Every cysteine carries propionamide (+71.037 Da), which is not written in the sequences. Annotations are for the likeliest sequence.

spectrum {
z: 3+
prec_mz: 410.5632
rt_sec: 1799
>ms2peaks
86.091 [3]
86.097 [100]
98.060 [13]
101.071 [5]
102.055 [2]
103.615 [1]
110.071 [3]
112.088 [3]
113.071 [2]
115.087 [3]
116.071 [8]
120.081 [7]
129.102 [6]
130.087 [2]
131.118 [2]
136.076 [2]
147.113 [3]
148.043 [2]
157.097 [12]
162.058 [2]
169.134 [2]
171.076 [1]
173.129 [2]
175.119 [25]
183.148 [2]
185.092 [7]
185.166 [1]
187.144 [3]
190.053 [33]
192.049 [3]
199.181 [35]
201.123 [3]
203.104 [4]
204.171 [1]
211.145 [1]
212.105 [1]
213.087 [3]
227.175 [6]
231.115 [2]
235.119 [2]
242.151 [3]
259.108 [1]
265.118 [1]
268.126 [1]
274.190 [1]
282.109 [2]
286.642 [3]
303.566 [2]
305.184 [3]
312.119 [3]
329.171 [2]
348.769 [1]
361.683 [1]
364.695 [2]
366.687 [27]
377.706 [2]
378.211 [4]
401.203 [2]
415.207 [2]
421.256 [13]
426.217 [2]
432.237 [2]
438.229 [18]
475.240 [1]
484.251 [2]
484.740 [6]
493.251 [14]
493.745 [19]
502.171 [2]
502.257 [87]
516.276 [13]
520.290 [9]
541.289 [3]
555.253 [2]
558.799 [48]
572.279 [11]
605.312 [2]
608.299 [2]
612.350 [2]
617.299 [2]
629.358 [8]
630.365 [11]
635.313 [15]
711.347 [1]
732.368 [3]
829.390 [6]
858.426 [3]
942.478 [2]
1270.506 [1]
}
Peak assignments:
mz,ion
175.119,y1
572.279,y5
286.642,y5++
364.695,y6++
438.229,y7++
502.257,y8++
558.799,y9++
227.175,b2
555.253,y5-NH3
711.347,y6-NH3
858.426,y7-NH3
493.251,y8-H2O++
493.745,y8-NH3++
199.181,a2
242.151,internal IQ
432.237,internal QFR
86.097,immonium L/I
101.071,immonium Q
112.088,immonium R-NH3
120.081,immonium F
Peptide call: IIQFRPGQDR (prob. 99%)
Share of listed intensity explained: 57% | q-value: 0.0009 | Protein match: Glucosamine-6-phosphate deaminase 2 (GNPDA2, Q17QL1) | Position in protein: 24-33 | Neutral mass: 1228.668 Da | Residues whose order the peaks leave open: P6-D9

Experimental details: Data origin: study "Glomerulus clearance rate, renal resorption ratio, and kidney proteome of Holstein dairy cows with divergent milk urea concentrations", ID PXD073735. Source organism: Bos taurus. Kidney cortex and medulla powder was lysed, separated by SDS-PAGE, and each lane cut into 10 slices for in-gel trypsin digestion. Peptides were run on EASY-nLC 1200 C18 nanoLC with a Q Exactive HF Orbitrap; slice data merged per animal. The sample: strain: German Holstein; material: kidney cortex and medulla; medium: total mixed ration, 15% crude protein. The peptides come from proteins digested with trypsin. Analysis was carried out on Q Exactive HF.